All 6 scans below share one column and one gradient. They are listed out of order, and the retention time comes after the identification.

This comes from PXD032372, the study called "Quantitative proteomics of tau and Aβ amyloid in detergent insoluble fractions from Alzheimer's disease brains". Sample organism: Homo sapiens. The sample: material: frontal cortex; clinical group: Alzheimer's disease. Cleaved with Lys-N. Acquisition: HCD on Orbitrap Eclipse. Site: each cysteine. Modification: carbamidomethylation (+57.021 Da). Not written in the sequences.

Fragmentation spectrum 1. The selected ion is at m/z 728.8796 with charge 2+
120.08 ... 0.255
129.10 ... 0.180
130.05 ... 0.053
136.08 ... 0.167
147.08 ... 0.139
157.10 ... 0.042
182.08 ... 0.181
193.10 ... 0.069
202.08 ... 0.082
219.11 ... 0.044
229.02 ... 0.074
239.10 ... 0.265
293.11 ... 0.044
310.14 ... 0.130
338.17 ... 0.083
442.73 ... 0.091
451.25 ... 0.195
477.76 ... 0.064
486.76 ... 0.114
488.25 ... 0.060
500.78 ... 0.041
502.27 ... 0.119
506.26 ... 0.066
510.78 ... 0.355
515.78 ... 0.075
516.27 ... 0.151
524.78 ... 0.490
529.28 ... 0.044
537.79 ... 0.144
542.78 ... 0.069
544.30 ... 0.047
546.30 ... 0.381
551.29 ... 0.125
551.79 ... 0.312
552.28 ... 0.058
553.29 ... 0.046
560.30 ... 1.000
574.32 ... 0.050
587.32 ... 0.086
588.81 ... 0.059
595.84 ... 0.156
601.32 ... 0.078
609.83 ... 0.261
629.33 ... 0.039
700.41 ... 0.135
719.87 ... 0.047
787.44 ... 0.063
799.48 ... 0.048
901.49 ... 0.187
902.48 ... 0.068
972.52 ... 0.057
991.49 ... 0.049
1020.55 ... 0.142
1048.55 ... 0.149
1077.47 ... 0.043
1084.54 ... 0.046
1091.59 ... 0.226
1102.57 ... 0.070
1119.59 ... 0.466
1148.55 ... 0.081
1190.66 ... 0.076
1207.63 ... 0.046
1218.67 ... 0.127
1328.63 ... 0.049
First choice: KSRVTQSNFAVGY
Confidence in the match: 0.99
Assignments:
- y1 +Y, 182.08
- y2 +G, 239.10
- y3 +V, 338.17
- b6, 700.41
- b7 +S, 787.44
- b8 +N, 901.49
- b8^2, 451.25
- b9 +F, 1048.55
- b9^2, 524.78
- b10 +A, 1119.59
- b10^2, 560.30
- b11 +V, 1218.67
- b11^2, 609.83
- b8-NH3^2, 442.73
- b9-H2O^2, 515.78
- b9-NH3^2, 516.27
- b10-NH3, 1102.57
- b10-H2O^2, 551.29
- b10-NH3^2, 551.79
- b11-NH3^2, 601.32
- b12-H2O^2, 629.33
- a9, 1020.55
- a10, 1091.59
- a11, 1190.66
- precursor-H2O^2, 719.87
- int(VG-CO), 129.10
- int(VG), 157.10
- int(SN), 202.08
- int(FA), 219.11
- imm F, 120.08
- imm Y, 136.08
tR = 40.4 min

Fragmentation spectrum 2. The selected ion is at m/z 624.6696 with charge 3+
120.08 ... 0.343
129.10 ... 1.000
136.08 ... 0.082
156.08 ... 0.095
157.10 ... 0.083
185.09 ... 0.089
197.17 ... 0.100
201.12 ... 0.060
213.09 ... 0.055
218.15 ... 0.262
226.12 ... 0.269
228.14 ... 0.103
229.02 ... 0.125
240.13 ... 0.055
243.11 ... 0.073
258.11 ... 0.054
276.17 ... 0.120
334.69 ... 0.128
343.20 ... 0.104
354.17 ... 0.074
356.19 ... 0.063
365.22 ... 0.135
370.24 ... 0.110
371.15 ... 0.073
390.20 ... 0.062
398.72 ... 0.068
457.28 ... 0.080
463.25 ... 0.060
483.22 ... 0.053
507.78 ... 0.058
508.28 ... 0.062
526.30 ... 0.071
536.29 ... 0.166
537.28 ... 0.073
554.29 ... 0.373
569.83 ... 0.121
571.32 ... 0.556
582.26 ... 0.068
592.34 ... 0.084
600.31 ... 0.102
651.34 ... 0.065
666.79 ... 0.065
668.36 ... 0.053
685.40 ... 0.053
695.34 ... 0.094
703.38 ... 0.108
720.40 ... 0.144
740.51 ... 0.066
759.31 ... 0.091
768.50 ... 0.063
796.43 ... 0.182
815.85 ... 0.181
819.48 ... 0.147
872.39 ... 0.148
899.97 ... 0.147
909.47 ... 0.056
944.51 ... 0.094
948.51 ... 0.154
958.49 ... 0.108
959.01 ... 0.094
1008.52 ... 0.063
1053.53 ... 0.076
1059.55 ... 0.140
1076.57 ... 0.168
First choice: KQLSNPQQEVQNIFKA
Confidence in the match: 0.99
Assignments:
- y2 +KA, 218.15
- y3 +F, 365.22
- y5 +NI, 592.34
- y6 +Q, 720.40
- y7 +V, 819.48
- y8 +E, 948.51
- y9 +Q, 1076.57
- y11^2 +PQ, 651.34
- b3 +KQL, 370.24
- b4 +S, 457.28
- b5 +N, 571.32
- b6 +P, 668.36
- b6^2, 334.69
- b7 +Q, 796.43
- b7^2, 398.72
- b9 +QE, 1053.53
- y2-NH3, 201.12
- y6-NH3, 703.38
- y9-NH3, 1059.55
- b2-NH3, 240.13
- b2-H2O^2, 120.08
- b5-NH3, 554.29
- b7-NH3^2, 390.20
- int(PQ), 226.12
- int(VQ), 228.14
- int(QN), 243.11
- int(QE), 258.11
- int(FK), 276.17
- int(PQQ), 354.17
- int(QNI), 356.19
- int(PQQE), 483.22
tR = 65.7 min

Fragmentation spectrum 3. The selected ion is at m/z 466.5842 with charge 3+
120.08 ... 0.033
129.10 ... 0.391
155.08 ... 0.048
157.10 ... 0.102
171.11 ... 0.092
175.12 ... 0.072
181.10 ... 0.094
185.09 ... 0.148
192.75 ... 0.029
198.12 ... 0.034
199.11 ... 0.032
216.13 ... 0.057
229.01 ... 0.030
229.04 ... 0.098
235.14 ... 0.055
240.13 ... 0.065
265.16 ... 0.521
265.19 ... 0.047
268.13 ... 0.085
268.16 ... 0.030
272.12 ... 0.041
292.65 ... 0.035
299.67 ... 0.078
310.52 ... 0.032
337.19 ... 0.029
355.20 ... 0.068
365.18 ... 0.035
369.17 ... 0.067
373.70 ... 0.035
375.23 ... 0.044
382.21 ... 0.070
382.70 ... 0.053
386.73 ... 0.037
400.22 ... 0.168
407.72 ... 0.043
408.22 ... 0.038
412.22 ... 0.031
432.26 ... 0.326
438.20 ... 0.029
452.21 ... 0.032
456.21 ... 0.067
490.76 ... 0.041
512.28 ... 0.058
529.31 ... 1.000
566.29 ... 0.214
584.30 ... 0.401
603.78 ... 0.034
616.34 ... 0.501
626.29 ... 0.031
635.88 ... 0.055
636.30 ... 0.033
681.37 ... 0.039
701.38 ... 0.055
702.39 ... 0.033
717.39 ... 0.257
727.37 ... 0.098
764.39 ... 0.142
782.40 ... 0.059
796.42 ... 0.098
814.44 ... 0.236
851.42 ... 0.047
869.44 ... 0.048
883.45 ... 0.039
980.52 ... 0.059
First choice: KSPSPSPTSPGSLR
Confidence in the match: 0.99
Assignments:
- y1 +R, 175.12
- y3 +SL, 375.23
- y4 +G, 432.26
- y5 +P, 529.31
- y5^2, 265.16
- y6 +S, 616.34
- y7 +T, 717.39
- y8 +P, 814.44
- y8^2, 407.72
- b2 +KS, 216.13
- b3^2 +P, 157.10
- b4 +S, 400.22
- b6 +PS, 584.30
- b6^2, 292.65
- b8 +PT, 782.40
- b9 +S, 869.44
- y5-NH3, 512.28
- y6-H2O^2, 299.67
- y8-H2O, 796.42
- y9-H2O, 883.45
- y10-H2O, 980.52
- y10-H2O^2, 490.76
- b2-H2O, 198.12
- b2-NH3, 199.11
- b4-H2O, 382.21
- b5-H2O^2, 240.13
- b6-H2O, 566.29
- b8-H2O, 764.39
- b8-H2O^2, 382.70
- b9-H2O, 851.42
- int(PG), 155.08
- int(SP), 185.09
- int(SPS), 272.12
- int(PGSL), 355.20
- int(SPSP), 369.17
tR = 26.8 min

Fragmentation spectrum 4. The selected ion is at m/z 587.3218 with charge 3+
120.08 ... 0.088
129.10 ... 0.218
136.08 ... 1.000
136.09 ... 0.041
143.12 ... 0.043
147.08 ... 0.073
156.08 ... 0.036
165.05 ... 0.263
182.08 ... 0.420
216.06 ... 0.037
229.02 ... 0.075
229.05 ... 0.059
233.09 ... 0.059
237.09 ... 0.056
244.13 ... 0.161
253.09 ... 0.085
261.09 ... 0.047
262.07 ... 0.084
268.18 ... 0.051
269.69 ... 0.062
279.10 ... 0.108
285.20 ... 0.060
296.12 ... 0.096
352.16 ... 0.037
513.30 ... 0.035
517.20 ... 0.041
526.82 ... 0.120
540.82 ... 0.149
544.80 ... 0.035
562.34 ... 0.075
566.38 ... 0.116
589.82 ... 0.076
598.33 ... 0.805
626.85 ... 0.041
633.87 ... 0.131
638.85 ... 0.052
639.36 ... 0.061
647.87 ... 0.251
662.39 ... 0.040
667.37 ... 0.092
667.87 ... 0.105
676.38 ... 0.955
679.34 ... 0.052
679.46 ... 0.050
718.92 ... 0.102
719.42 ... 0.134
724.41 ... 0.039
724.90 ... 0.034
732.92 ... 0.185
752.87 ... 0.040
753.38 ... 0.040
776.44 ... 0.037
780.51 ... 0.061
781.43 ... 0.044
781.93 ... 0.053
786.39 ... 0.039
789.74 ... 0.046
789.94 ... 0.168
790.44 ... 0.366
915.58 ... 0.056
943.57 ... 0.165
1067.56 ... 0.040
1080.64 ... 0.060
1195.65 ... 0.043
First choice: KRPAILTYHDVGLNY
Confidence in the match: 0.99
Assignments:
- y1 +Y, 182.08
- y2 +N, 296.12
- b2 +KR, 285.20
- b5 +PAI, 566.38
- b6 +L, 679.46
- b7 +T, 780.51
- b8 +Y, 943.57
- b9 +H, 1080.64
- b9^2, 540.82
- b10 +D, 1195.65
- b10^2, 598.33
- b11^2 +V, 647.87
- b12^2 +G, 676.38
- b13^2 +L, 732.92
- b14^2 +N, 789.94
- y2-NH3, 279.10
- b2-NH3, 268.18
- b10-NH3^2, 589.82
- b11-H2O^2, 638.85
- b11-NH3^2, 639.36
- b12-H2O^2, 667.37
- b12-NH3^2, 667.87
- b13-NH3^2, 724.41
- b14-NH3^2, 781.43
- a8, 915.58
- int(HD), 253.09
- int(HDV), 352.16
- int(TYHD), 517.20
- imm Y, 136.08
- b14-NH3^2 iso1, 781.93
tR = 60.5 min

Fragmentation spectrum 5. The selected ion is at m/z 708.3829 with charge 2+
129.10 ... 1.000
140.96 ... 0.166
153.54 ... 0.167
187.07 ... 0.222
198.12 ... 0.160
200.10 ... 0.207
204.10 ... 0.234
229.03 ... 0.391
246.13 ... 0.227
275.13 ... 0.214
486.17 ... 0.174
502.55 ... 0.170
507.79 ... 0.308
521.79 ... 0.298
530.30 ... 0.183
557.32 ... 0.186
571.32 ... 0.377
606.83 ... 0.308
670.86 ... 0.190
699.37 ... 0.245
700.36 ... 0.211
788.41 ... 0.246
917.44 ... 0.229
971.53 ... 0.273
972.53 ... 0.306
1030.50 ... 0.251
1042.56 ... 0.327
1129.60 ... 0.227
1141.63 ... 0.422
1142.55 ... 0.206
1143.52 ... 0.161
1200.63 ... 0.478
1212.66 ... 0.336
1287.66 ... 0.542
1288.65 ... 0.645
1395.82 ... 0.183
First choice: KSASAAQRELVAQG
Confidence in the match: 0.99
Assignments:
- y2 +QG, 204.10
- y3 +A, 275.13
- y9, 971.53
- y11 +SA, 1129.60
- y12 +A, 1200.63
- y13 +S, 1287.66
- b10, 1042.56
- b10^2, 521.79
- b11 +V, 1141.63
- b11^2, 571.32
- b12 +A, 1212.66
- b12^2, 606.83
- b13^2 +Q, 670.86
- y2-NH3, 187.07
- b2-H2O, 198.12
- precursor-H2O^2, 699.37
- int(AQ), 200.10
- y9 iso1, 972.53
tR = 24.1 min

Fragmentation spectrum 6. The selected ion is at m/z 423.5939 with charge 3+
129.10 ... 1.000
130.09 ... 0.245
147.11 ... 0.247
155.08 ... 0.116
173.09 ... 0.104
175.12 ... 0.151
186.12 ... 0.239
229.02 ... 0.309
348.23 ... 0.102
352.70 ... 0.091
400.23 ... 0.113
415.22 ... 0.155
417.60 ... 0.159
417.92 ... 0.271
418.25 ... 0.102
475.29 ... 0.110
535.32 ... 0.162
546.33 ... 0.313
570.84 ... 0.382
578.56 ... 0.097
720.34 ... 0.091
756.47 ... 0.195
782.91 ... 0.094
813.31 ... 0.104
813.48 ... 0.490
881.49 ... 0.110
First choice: KAAGKGPLATGGIK
Confidence in the match: 0.99
Assignments:
- y1 +K, 147.11
- y5, 475.29
- y6 +A, 546.33
- y8 +PL, 756.47
- y9 +G, 813.48
- y12^2 +AGK, 535.32
- y13^2 +A, 570.84
- y1-H2O, 129.10
- y1-NH3, 130.09
- precursor-NH3^3, 417.92
- int(GP), 155.08
- int(AT), 173.09
- int(GK), 186.12
tR = 21.5 min